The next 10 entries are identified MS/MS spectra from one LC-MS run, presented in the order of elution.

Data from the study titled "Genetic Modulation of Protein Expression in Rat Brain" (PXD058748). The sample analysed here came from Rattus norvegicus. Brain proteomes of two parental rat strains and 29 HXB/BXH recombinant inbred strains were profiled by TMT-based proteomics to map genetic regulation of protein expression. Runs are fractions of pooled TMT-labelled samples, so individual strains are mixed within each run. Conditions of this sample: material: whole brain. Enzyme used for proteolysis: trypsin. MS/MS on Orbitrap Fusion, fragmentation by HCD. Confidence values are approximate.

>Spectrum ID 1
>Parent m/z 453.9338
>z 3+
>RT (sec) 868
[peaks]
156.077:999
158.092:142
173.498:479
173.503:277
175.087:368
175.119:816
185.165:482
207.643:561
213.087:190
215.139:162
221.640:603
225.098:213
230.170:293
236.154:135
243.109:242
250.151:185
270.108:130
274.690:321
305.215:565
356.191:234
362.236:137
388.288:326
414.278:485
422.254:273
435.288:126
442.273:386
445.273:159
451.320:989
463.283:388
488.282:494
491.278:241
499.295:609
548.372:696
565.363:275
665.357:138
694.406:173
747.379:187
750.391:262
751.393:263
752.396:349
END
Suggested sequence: (+304.21)-HGPDTPK(+304.21)
Reliability: 90%
Modified residues: a TMTpro tag on the N-terminus and a TMTpro tag on K7
Intensity explained: 36%
Organism: Rattus norvegicus
Measured neutral mass: 1358.780 Da
Annotation: [(221.640, "b1++"), (250.151, "b2++"), (270.108, "internal GPD"), (274.690, "y2++"), (305.215, "intact tag"), (356.191, "b4++"), (414.278, "a1+"), (442.273, "b1+"), (451.320, "y1+"), (499.295, "b2+"), (548.372, "y2+")]

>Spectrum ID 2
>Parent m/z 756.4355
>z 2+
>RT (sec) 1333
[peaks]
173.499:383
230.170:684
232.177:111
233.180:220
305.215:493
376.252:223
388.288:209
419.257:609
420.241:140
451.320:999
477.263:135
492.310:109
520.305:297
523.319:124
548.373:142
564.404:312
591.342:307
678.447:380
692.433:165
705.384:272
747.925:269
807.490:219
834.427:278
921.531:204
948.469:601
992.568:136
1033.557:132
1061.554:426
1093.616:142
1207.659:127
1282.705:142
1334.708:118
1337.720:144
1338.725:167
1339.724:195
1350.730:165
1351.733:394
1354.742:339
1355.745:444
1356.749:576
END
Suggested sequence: (+304.21)-NTANENIK(+304.21)
Reliability: 99%
Modified residues: a TMTpro tag on the N-terminus and a TMTpro tag on K8
Intensity explained: 54%
Organism: Rattus norvegicus
Measured neutral mass: 1510.856 Da
Annotation: [(305.215, "intact tag"), (419.257, "b1+"), (451.320, "y1+"), (492.310, "a2+"), (520.305, "b2+"), (564.404, "y2+"), (591.342, "b3+"), (678.447, "y3+"), (705.384, "b4+"), (747.925, "p-NH3++"), (807.490, "y4+"), (834.427, "b5+"), (921.531, "y5+"), (948.469, "b6+"), (992.568, "y6+"), (1033.557, "a7+"), (1061.554, "b7+"), (1093.616, "y7+")]

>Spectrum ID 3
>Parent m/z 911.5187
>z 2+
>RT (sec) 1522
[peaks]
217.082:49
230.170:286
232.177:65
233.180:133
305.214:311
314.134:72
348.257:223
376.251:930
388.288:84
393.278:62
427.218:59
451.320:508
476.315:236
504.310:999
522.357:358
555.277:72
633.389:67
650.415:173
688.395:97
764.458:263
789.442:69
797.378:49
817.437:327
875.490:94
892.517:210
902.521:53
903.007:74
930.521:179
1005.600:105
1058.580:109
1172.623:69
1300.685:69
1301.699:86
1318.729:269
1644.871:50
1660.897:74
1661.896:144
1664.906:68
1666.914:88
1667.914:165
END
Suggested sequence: (+304.21)-AQPSEIQNQAK(+304.21)
Reliability: 99%
Modified residues: a TMTpro tag on the N-terminus and a TMTpro tag on K11
Intensity explained: 83%
Organism: Rattus norvegicus
Measured neutral mass: 1821.023 Da
Annotation: [(217.082, "internal SE"), (305.214, "intact tag"), (314.134, "internal PSE"), (348.257, "a1+"), (376.251, "b1+"), (427.218, "internal PSEI"), (451.320, "y1+"), (476.315, "a2+"), (504.310, "b2+"), (522.357, "y2+"), (555.277, "internal PSEIQ"), (633.389, "y3-NH3+"), (650.415, "y3+"), (688.395, "b4+"), (764.458, "y4+"), (789.442, "a5+"), (817.437, "b5+"), (875.490, "y5-NH3+"), (892.517, "y5+"), (902.521, "p-H2O++"), (903.007, "p-NH3++"), (930.521, "b6+"), (1005.600, "y6+"), (1058.580, "b7+"), (1172.623, "b8+"), (1300.685, "b9+"), (1301.699, "y9-NH3+"), (1318.729, "y9+")]

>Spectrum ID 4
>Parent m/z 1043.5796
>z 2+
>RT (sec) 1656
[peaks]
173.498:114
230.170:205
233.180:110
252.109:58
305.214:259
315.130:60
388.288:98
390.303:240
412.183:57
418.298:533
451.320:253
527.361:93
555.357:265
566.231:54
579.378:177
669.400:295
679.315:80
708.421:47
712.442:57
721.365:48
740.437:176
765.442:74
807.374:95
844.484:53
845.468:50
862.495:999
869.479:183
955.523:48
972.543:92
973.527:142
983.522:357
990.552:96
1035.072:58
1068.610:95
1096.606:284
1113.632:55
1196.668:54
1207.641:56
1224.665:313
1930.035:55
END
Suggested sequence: (+304.21)-IHNAENIQPGEQK(+304.21)
Reliability: 99%
Modified residues: a TMTpro tag on the N-terminus and a TMTpro tag on K13
Intensity explained: 86%
Measured neutral mass: 2085.145 Da
Annotation: [(252.109, "internal HN"), (305.214, "intact tag"), (315.130, "internal NAE"), (390.303, "a1+"), (412.183, "internal QPGE"), (418.298, "b1+"), (451.320, "y1+"), (527.361, "a2+"), (555.357, "b2+"), (579.378, "y2+"), (669.400, "b3+"), (708.421, "y3+"), (712.442, "a4+"), (740.437, "b4+"), (765.442, "y4+"), (844.484, "y5-H2O+"), (845.468, "y5-NH3+"), (862.495, "y5+"), (869.479, "b5+"), (955.523, "a6+"), (972.543, "y6-H2O+"), (973.527, "y6-NH3+"), (983.522, "b6+"), (990.552, "y6+"), (1035.072, "p-NH3++"), (1068.610, "a7+"), (1096.606, "b7+"), (1196.668, "a8+"), (1207.641, "b8-NH3+"), (1224.665, "b8+")]

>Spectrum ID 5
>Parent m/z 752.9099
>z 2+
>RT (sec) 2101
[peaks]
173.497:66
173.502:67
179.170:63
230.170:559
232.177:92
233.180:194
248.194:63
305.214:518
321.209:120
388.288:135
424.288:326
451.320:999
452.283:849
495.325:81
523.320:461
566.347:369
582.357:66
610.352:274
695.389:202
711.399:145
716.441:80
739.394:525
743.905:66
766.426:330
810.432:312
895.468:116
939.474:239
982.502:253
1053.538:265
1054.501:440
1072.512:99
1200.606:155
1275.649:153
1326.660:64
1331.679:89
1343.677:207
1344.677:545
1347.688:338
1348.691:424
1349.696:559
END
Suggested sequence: (+304.21)-FASEAEDK(+304.21)
Reliability: 99%
Modified residues: a TMTpro tag on the N-terminus and a TMTpro tag on K8
Intensity explained: 63%
Organism: Rattus norvegicus
Measured neutral mass: 1503.805 Da
Annotation: [(305.214, "intact tag"), (424.288, "a1+"), (451.320, "y1+"), (452.283, "b1+"), (495.325, "a2+"), (523.320, "b2+"), (566.347, "y2+"), (582.357, "a3+"), (610.352, "b3+"), (695.389, "y3+"), (711.399, "a4+"), (739.394, "b4+"), (743.905, "p-H2O++"), (766.426, "y4+"), (810.432, "b5+"), (895.468, "y5+"), (939.474, "b6+"), (982.502, "y6+"), (1053.538, "y7+"), (1054.501, "b7+")]

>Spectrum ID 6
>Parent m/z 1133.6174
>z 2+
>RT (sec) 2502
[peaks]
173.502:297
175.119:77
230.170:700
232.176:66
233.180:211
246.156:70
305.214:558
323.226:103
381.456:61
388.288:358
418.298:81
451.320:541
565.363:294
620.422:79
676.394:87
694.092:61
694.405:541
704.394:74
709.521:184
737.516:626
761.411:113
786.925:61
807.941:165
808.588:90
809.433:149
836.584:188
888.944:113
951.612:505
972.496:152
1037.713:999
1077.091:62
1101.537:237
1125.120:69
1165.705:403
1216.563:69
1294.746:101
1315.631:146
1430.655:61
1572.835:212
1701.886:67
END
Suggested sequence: (+304.21)-K(+304.21)VDVDEYDENK(+304.21)
Reliability: 99%
Modified residues: a TMTpro tag on the N-terminus, a TMTpro tag on K1 and a TMTpro tag on K11
Intensity explained: 58%
Organism: Rattus norvegicus
Measured neutral mass: 2265.220 Da
Annotation: [(305.214, "intact tag"), (451.320, "y1+"), (565.363, "y2+"), (676.394, "y3-H2O+"), (694.405, "y3+"), (709.521, "a1+"), (737.516, "b1+"), (786.925, "b8++"), (808.588, "a2+"), (809.433, "y4+"), (836.584, "b2+"), (951.612, "b3+"), (972.496, "y5+"), (1101.537, "y6+"), (1165.705, "b5+"), (1216.563, "y7+"), (1294.746, "b6+"), (1315.631, "y8+"), (1430.655, "y9+"), (1572.835, "b8+"), (1701.886, "b9+")]

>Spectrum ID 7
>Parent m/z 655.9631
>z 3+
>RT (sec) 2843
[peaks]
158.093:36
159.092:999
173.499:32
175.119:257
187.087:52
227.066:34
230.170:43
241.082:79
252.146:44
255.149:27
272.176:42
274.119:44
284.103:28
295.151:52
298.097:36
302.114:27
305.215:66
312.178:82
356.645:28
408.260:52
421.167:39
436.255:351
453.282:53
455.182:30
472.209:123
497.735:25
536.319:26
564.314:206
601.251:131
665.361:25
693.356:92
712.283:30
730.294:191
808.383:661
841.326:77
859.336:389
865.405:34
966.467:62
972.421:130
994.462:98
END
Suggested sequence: (+304.21)-MQEDWIEEEC(+57.02)HR
Reliability: 99%
Modified residues: a TMTpro tag on the N-terminus and carbamidomethylation on C10
Intensity explained: 90%
Organism: Rattus norvegicus
Measured neutral mass: 1964.867 Da
Annotation: [(158.093, "y1-NH3+"), (159.092, "imm. W"), (175.119, "y1+"), (274.119, "internal DW-CO"), (295.151, "y2-NH3+"), (298.097, "internal C(+57.02)H"), (302.114, "internal DW"), (305.215, "intact tag"), (312.178, "y2+"), (356.645, "y5-H2O++"), (408.260, "a1+"), (421.167, "y6-H2O++"), (436.255, "b1+"), (455.182, "y3-NH3+"), (472.209, "y3+"), (536.319, "a2+"), (564.314, "b2+"), (601.251, "y4+"), (665.361, "a3+"), (693.356, "b3+"), (712.283, "y5-H2O+"), (730.294, "y5+"), (808.383, "b4+"), (841.326, "y6-H2O+"), (859.336, "y6+"), (966.467, "a5+"), (972.421, "y7+"), (994.462, "b5+")]

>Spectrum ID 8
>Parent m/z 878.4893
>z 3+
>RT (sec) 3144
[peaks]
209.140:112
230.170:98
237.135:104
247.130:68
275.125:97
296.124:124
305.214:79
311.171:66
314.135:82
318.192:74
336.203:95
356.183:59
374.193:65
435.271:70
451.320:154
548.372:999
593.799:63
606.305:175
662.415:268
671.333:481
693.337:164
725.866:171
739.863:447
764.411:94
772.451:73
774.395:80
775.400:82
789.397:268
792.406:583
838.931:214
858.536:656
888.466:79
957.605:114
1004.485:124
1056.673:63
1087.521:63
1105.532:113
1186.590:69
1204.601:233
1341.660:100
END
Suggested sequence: (+304.21)-GEDSVPDTVHHVVVPVNPK(+304.21)
Reliability: 99%
Modified residues: a TMTpro tag on the N-terminus and a TMTpro tag on K19
Intensity explained: 91%
Organism: Rattus norvegicus
Measured neutral mass: 2632.446 Da
Annotation: [(209.140, "internal VH-CO"), (237.135, "internal VH"), (247.130, "internal HH-CO"), (275.125, "internal HH"), (296.124, "internal PDT-H2O"), (305.214, "intact tag"), (311.171, "internal PVN"), (314.135, "internal PDT"), (336.203, "internal HVV"), (374.193, "internal VHH"), (435.271, "internal HVVV"), (451.320, "y1+"), (548.372, "y2+"), (606.305, "b3+"), (662.415, "y3+"), (671.333, "b10++"), (693.337, "b4+"), (739.863, "b11++"), (764.411, "a5+"), (774.395, "b5-H2O+"), (789.397, "b12++"), (792.406, "b5+"), (838.931, "b13++"), (858.536, "y5+"), (888.466, "b14++"), (957.605, "y6+"), (1004.485, "b7+"), (1056.673, "y7+"), (1087.521, "b8-H2O+"), (1105.532, "b8+"), (1186.590, "b9-H2O+"), (1204.601, "b9+"), (1341.660, "b10+")]

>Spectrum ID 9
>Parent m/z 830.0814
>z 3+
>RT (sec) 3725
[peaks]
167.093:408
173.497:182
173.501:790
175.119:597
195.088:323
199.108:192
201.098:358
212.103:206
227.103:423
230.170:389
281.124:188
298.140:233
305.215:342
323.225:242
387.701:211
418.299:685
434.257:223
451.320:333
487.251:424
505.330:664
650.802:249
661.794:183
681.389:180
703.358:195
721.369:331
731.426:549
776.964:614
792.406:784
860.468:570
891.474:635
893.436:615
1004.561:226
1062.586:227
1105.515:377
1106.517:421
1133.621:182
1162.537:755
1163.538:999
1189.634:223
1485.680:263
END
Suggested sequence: (+304.21)-EEGTAVLGAGHGPDAEEEFLR
Reliability: 99%
Modified residues: a TMTpro tag on the N-terminus
Intensity explained: 42%
Organism: Rattus norvegicus
Measured neutral mass: 2487.222 Da
Annotation: [(175.119, "y1+"), (305.215, "intact tag"), (434.257, "b1+"), (703.358, "b4-H2O+"), (721.369, "b4+"), (792.406, "b5+"), (891.474, "b6+"), (893.436, "y7+"), (1004.561, "b7+"), (1105.515, "y9+"), (1106.517, "y9+ isotope"), (1162.537, "y10+"), (1163.538, "y10+ isotope"), (1189.634, "b10+")]

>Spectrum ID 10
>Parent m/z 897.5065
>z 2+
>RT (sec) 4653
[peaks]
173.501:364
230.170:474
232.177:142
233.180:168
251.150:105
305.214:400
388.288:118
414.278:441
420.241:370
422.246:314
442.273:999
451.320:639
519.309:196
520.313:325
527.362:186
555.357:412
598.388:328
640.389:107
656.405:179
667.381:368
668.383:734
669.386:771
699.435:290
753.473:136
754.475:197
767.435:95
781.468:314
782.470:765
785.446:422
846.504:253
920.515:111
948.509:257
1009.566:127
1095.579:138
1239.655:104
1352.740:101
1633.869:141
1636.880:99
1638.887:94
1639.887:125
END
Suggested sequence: (+304.21)-HLTEYFTFK(+304.21)
Reliability: 99%
Modified residues: a TMTpro tag on the N-terminus and a TMTpro tag on K9
Intensity explained: 46%
Measured neutral mass: 1792.998 Da
Annotation: [(305.214, "intact tag"), (414.278, "a1+"), (442.273, "b1+"), (451.320, "y1+"), (527.362, "a2+"), (555.357, "b2+"), (598.388, "y2+"), (656.405, "b3+"), (699.435, "y3+"), (767.435, "b4-H2O+"), (785.446, "b4+"), (846.504, "y4+"), (920.515, "a5+"), (948.509, "b5+"), (1009.566, "y5+"), (1095.579, "b6+"), (1239.655, "y7+"), (1352.740, "y8+")]